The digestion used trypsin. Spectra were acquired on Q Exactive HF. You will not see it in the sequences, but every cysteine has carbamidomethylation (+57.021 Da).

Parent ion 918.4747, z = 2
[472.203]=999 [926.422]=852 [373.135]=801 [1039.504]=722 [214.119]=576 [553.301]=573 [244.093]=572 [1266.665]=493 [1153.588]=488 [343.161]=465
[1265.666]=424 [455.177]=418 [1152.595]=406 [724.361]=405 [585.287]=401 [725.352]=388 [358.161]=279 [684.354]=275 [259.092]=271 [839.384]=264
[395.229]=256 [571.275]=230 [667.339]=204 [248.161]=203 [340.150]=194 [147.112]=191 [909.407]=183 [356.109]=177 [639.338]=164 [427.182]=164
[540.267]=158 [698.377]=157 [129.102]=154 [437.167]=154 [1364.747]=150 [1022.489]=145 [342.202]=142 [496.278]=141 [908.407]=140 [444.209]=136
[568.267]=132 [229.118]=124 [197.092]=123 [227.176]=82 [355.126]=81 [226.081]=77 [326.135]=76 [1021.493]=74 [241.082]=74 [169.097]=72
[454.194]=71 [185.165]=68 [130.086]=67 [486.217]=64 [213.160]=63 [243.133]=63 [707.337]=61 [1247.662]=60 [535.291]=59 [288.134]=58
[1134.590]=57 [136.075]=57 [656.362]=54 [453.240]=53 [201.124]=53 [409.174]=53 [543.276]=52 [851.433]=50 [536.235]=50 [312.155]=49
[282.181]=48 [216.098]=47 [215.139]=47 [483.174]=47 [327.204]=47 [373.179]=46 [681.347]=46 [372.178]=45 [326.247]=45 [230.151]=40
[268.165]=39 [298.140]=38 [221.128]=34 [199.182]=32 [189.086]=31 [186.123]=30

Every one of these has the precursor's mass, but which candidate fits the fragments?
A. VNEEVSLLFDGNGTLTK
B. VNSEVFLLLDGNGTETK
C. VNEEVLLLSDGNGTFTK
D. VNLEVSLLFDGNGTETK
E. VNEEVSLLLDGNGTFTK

The answer is C.

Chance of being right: 99%
Fragment assignments:
m/z 147.112: y1
m/z 248.161: y2
m/z 395.229: y3
m/z 496.278: y4
m/z 553.301: y5
m/z 667.339: y6
m/z 724.361: y7
m/z 839.384: y8
m/z 926.422: y9
m/z 1039.504: y10
m/z 1152.595: y11
m/z 1265.666: y12
m/z 1364.747: y13
m/z 214.119: b2
m/z 343.161: b3
m/z 472.203: b4
m/z 571.275: b5
m/z 684.354: b6
m/z 129.102: y1-H2O
m/z 130.086: y1-NH3
m/z 230.151: y2-H2O
m/z 535.291: y5-H2O
m/z 707.337: y7-NH3
m/z 908.407: y9-H2O
m/z 909.407: y9-NH3
m/z 1021.493: y10-H2O
m/z 1022.489: y10-NH3
m/z 1134.590: y11-H2O
m/z 1247.662: y12-H2O
m/z 197.092: b2-NH3
m/z 326.135: b3-NH3
m/z 454.194: b4-H2O
m/z 455.177: b4-NH3
m/z 186.123: a2
m/z 444.209: a4
m/z 543.276: a5
m/z 656.362: a6
m/z 185.165: VL-CO internal
m/z 199.182: LL-CO internal
m/z 201.124: LS internal
m/z 213.160: VL internal
m/z 216.098: NE-CO internal
m/z 226.081: NE-H2O internal
m/z 227.176: LL internal
m/z 229.118: EV internal
m/z 241.082: EE-H2O internal
m/z 244.093: NE internal
m/z 259.092: EE internal
m/z 340.150: EEV-H2O internal
m/z 342.202: EVL internal
m/z 355.126: NEE-H2O internal
m/z 358.161: EEV internal
m/z 373.135: NEE internal
m/z 1153.588: y11 isotope
m/z 1266.665: y12 isotope